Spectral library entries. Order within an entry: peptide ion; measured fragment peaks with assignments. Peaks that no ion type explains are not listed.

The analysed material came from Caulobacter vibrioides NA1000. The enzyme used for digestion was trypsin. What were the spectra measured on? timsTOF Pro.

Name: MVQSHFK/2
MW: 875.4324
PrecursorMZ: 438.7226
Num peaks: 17
203.121 94 a2
225.096 101 int(SH)
294.182 194 y2
315.167 72 int(VQS)
335.145 116 int(QSH-H2O)
353.155 175 int(QSH)
372.168 107 int(SHF)
373.206 32 y6²⁺
414.219 49 y3-NH3
431.239 449 y3
452.221 255 int(VQSH)
500.225 174 int(QSHF)
518.270 480 y4
646.327 999 y5
727.387 64 y6-H2O
728.368 38 y6-NH3
745.398 634 y6
Certainty: 99%

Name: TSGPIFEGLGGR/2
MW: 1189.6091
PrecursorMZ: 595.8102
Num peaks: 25
242.112 18 int(SGP)
268.166 58 int(GPI)
289.160 86 y3
334.138 14 int(FEG)
402.243 32 y4
415.233 32 int(GPIF)
428.252 33 a5
438.228 26 b5-H2O
456.249 67 b5
459.267 451 y5
473.260 212 y9²⁺
544.279 71 int(PIFEG)
570.303 42 y6-H2O
585.305 45 b6-H2O
586.806 104 parent-H2O²⁺
588.309 492 y6
603.315 41 b6
735.376 999 y7
848.460 152 y8
945.514 420 y9
959.491 17 b10
1002.539 548 y10
1071.553 19 y11-H2O
1089.574 14 y11
1190.619 234 parent
Certainty: 99%